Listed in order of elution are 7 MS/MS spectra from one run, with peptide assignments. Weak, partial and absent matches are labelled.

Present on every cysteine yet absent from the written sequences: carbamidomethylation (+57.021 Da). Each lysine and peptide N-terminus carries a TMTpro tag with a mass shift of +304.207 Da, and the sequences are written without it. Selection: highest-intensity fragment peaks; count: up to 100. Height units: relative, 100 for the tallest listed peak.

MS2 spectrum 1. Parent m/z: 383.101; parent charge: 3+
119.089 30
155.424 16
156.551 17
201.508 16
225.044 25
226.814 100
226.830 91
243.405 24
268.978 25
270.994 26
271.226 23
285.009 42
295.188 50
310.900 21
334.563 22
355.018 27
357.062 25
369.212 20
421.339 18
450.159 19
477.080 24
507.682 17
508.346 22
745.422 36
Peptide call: no reliable match
Observed mass: 1146.281 Da

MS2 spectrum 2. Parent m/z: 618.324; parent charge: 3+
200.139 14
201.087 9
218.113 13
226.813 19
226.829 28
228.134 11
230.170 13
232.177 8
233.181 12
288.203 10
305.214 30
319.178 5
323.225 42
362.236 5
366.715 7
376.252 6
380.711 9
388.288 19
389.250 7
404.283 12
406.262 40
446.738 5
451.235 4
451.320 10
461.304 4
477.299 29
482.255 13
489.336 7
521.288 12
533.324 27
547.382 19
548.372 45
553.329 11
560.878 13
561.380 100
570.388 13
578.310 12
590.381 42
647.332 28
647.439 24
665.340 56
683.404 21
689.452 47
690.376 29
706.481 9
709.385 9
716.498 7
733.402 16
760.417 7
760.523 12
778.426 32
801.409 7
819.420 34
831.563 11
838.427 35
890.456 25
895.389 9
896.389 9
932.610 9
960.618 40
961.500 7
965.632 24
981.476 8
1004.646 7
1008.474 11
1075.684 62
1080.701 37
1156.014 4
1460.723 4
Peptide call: no confident match
Observed mass: 1851.950 Da

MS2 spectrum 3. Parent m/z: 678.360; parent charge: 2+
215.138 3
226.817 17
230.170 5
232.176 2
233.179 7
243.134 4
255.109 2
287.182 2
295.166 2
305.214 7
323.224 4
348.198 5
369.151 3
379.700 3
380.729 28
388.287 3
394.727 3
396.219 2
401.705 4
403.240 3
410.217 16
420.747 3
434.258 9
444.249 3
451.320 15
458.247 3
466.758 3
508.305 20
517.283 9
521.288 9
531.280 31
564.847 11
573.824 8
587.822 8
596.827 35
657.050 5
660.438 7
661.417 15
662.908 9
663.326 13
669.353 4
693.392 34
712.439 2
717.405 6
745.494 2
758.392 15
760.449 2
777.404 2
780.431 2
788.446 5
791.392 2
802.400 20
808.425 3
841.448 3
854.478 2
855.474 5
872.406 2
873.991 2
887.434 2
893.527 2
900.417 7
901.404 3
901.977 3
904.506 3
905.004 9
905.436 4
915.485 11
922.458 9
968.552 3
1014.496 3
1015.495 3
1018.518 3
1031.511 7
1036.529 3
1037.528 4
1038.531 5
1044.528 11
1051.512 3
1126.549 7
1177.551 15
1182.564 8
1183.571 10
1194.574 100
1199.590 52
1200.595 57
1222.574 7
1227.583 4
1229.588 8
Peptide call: ENDRIELY
Confidence in the match: 95%
Explained intensity: 24% | Observed mass: 1354.705 Da
Interpreted peaks: y2 = 295.166, intact tag = 305.214, b4-NH3++ = 401.705, b4++ = 410.217, b1 = 434.258, b5-NH3++ = 458.247, b5++ = 466.758, b6++ = 531.280, b7++ = 587.822, b3 = 663.326, p-H2O++ = 669.353, y5 = 693.392, y6-NH3 = 791.392, b4-NH3 = 802.400, y6 = 808.425, y7-NH3 = 905.436, b5-NH3 = 915.485, y7 = 922.458, b6-NH3 = 1044.528

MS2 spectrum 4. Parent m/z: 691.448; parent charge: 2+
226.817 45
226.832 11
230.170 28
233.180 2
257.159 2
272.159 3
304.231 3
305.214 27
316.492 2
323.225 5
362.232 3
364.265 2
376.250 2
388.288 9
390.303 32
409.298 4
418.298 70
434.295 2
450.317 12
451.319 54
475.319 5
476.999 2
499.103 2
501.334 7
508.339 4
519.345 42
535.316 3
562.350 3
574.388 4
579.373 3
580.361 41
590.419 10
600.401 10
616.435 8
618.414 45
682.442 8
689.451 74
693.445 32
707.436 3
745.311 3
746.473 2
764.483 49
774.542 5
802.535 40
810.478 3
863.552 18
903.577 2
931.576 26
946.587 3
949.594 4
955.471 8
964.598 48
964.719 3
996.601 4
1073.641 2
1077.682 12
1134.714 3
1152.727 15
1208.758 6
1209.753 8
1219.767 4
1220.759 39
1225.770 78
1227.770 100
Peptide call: ITVAIEK
Confidence in the match: 95%
Explained intensity: 59% | Observed mass: 1380.881 Da
Interpreted peaks: internal TVA = 272.159, intact tag = 305.214, a1 = 390.303, b1 = 418.298, y1-NH3 = 434.295, y1 = 451.319, b2-H2O = 501.334, b2 = 519.345, y2-H2O = 562.350, y2 = 580.361, a3 = 590.419, b3-H2O = 600.401, b3 = 618.414, p-H2O++ = 682.442, b4 = 689.451, y3 = 693.445, y4-H2O = 746.473, y4 = 764.483, a5 = 774.542, b5 = 802.535, y5 = 863.552, a6 = 903.577, b6 = 931.576, y6-H2O = 946.587, y6 = 964.598

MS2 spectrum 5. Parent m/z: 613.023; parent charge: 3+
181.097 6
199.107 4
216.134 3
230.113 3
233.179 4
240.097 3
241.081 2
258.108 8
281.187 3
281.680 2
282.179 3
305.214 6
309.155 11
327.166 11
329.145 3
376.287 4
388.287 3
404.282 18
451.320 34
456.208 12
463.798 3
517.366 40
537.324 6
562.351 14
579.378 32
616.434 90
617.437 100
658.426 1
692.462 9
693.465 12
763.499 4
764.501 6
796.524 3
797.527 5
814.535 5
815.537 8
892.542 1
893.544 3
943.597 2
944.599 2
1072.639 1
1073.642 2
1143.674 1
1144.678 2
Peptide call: unknown
Observed mass: 1836.047 Da
Some peaks fit a peptide that may have been co-isolated: VLVPTQEAIQK (3+, m/z 612.05): y1 = 451.320, b2 = 517.366, y2 = 579.378, b3 = 616.434, y3 = 692.462, y4 = 763.499, b5 = 814.535, y5 = 892.542

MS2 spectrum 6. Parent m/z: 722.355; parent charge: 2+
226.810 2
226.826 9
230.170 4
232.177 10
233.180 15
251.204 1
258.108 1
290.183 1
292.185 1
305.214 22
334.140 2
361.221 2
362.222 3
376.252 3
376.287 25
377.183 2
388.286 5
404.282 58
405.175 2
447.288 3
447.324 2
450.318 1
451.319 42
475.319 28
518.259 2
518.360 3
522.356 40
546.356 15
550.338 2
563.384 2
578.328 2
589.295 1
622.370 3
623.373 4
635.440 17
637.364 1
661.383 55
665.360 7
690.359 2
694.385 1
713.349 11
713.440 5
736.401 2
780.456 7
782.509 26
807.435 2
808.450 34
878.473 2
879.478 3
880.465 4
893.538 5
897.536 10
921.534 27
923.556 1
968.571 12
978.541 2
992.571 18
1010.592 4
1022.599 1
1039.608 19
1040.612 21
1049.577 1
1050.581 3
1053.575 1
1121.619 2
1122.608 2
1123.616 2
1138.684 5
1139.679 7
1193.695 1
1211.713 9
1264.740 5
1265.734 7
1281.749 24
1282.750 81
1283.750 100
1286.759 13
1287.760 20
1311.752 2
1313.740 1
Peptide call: unidentified
Observed mass: 1442.695 Da
Some peaks fit a peptide that may have been co-isolated: VAADFLAK (2+, m/z 721.95): y1 = 451.319, b2 = 475.319, y2 = 522.356, b3 = 546.356, y3 = 635.440, b4 = 661.383, y4 = 782.509, b5 = 808.450, y5 = 897.536, b6 = 921.534, y6 = 968.571, b7 = 992.571, y7 = 1039.608

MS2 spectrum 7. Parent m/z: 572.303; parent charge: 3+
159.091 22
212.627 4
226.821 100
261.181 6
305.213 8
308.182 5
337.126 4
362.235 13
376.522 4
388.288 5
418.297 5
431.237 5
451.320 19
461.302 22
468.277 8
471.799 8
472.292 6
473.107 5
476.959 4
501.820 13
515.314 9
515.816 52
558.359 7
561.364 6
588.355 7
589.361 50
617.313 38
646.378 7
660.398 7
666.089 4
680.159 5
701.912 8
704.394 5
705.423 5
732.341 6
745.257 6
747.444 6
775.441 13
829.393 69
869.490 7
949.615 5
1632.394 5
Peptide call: unknown
Observed mass: 1713.887 Da
Some peaks fit a peptide that may have been co-isolated: GVQWIPDWGQAR (3+, m/z 572.98): y4 = 431.237, b2 = 461.302, b3 = 589.361, y5 = 617.313, y6 = 732.341, b4 = 775.441, y7 = 829.393

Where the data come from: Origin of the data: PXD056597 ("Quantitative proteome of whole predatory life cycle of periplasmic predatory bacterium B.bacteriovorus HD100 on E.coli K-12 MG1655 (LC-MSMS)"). The analysed material came from Bdellovibrio bacteriovorus HD100. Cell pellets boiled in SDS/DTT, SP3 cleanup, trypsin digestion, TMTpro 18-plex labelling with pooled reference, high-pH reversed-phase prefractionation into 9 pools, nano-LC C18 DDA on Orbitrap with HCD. The protease here was trypsin. The experiment used Orbitrap Fusion Lumos as its mass spectrometer.